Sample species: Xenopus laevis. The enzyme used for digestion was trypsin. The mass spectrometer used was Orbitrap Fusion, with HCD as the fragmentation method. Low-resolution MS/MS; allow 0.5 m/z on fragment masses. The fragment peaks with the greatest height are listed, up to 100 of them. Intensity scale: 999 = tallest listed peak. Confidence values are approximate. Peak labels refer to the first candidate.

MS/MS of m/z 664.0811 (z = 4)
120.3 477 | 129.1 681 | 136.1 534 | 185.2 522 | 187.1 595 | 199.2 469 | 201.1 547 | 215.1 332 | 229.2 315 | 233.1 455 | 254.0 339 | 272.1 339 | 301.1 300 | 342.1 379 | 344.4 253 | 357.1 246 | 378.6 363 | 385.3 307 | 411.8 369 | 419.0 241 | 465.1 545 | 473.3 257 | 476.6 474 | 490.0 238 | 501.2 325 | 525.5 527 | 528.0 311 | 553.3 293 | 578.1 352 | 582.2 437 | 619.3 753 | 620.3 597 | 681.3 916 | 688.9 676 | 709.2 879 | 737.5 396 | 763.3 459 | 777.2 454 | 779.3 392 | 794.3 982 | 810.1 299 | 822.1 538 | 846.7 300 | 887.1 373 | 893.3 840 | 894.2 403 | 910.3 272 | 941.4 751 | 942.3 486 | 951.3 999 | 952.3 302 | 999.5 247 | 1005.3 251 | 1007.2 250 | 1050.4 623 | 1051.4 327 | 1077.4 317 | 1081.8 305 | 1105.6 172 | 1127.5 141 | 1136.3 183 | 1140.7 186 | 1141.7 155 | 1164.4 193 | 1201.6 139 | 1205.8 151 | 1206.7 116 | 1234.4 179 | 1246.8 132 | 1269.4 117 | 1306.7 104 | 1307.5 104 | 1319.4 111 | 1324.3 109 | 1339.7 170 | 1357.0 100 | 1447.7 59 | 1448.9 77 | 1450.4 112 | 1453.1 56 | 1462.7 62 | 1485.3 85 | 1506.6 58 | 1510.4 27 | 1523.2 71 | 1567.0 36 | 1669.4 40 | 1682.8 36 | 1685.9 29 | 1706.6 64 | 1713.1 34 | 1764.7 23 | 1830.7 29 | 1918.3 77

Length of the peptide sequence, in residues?
Length: 26 residues.

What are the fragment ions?
  465.1 y5
  233.1 y5++
  779.3 y8 +ENA
  893.3 y9 +N
  1077.4 y11 +AI
  1306.7 y13 +TQ
  709.2 b7
  411.8 b8++ +L
  951.3 b9 +E
  476.6 b9++
  1050.4 b10 +V
  582.2 b11++ +L
  1234.4 b12 +A
  1685.9 y17-NH3
  999.5 y20-H2O++
  1201.6 b24-H2O++
  894.2 y9 isotope
  952.3 b9 isotope
  1051.4 b10 isotope
  1307.5 y13 isotope

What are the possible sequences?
{"AHNEADALEVLALTQAINENASGSSK": 0.99}